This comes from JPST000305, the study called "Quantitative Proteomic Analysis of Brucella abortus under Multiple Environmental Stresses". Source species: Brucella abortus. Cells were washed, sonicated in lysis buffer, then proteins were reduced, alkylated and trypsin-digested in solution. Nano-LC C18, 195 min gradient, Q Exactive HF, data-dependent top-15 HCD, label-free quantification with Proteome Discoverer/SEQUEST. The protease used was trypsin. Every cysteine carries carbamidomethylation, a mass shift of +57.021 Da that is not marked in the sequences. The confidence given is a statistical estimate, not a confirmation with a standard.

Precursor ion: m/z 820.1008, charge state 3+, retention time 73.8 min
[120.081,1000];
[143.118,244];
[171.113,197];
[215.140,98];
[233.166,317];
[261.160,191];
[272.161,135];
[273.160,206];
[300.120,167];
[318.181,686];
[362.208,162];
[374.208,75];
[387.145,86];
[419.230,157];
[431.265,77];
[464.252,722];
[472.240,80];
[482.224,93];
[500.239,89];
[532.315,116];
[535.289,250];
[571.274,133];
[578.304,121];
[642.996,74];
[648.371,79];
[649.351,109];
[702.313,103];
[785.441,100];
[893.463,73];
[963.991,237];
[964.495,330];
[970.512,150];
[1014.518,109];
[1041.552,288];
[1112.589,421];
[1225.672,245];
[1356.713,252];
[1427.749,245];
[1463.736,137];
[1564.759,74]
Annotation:
464.252 → y4
535.289 → y5
648.371 → y6
970.512 → y9
1041.552 → y10
1112.589 → y11
1225.672 → y12
1356.713 → y13
1427.749 → y14
963.991 → y19(2+)
1014.518 → y20(2+)
171.113 → b2
318.181 → b3
431.265 → b4
532.315 → b5
143.118 → a2
215.140 → internal-IT
233.166 → internal-IF-CO
261.160 → internal-IF
272.161 → internal-SLA
300.120 → internal-PSD
362.208 → internal-FIT
500.239 → internal-PSDSL
571.274 → internal-PSDSLA
120.081 → imm. F
964.495 → y19(2+) isotope
Possible peptides:
1. GIFITPSDSLAMLAANAHLAPGYK	almost certain
PTMs: none
Elemental formula: C112H176N28O32S
Error: +3.2 ppm
Share of listed intensity explained: 82%
Cleavages seen: 13 of 23
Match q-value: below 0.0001
Protein match: phosphoglucomutase (alpha-D-glucose-1,6-bisphosphate-dependent) (pgm, Q57FV8)
Position in protein: 289-312
Taxon: Brucella abortus
Residues whose order the peaks leave open: G1-I2, P6-L10, N16-H18, P21-K24